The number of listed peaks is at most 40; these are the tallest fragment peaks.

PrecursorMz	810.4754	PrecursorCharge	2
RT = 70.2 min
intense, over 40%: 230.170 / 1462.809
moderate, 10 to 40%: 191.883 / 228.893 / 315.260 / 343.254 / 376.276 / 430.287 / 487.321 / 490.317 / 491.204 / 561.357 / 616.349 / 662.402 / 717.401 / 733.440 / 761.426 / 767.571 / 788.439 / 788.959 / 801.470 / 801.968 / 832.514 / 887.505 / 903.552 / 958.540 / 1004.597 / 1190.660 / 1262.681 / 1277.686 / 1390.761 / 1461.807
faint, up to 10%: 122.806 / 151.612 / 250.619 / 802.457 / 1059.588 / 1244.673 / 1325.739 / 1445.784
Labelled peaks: {"376.28": "y1 +K[TMT6plex]", "490.32": "y2 +N", "561.36": "y3 +A", "662.40": "y4 +T", "733.44": "y5 +A", "832.51": "y6 +V", "903.55": "y7 +A", "1004.60": "y8 +T", "1190.66": "y10 +GE", "1277.69": "y11 +S", "343.25": "b1 +[TMT6plex]-L", "430.29": "b2 +S", "616.35": "b4 +GE", "717.40": "b5 +T", "788.44": "b6 +A", "887.51": "b7 +V", "958.54": "b8 +A", "1059.59": "b9 +T", "1244.67": "b11 +AN", "315.26": "a1", "801.47": "precursor-18^2", "801.97": "precursor-17^2", "230.17": "cleaved tag"}
Suggested sequence: [TMT6plex]-LSGETAVATANK[TMT6plex]
Confidence in the match: confident, 99%
PTMs: a TMT 6/10/11-plex tag on the N-terminus and a TMT 6/10/11-plex tag on K12
Molecular formula: C64[13C]8H124N16[15N]2O23
Error: +4.1 ppm
Intensity explained: 63%
Bond coverage: 10 of 11
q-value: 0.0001
Source protein: tRNA modification GTPase MnmE (mnmE, A0A7Y7QF46)
Measured neutral mass: 1618.936 Da
Order not shown by the fragments: G3-E4

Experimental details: Biological source: Lacticaseibacillus rhamnosus. Vesicles lysed in 8 M urea, reduced with DTT, alkylated with iodoacetamide, trypsin digested, C18 desalted, TMT 6-plex labelled and pooled; nano-LC on PepMap C18 50 cm, 180 min gradient, Orbitrap Exploris 480. The sample: strain: BS-Pro-8 (KCTC 15876BP); material: bacterial vesicles (extracellular vesicles and cell-derived vesicles, pooled); method: TMT 6-plex, nano-LC C18, Orbitrap Exploris 480; tmt channels: extracellular vesicles and cell-derived vesicles. Enzymatic digestion was performed using trypsin. Note that fragmentation was by HCD.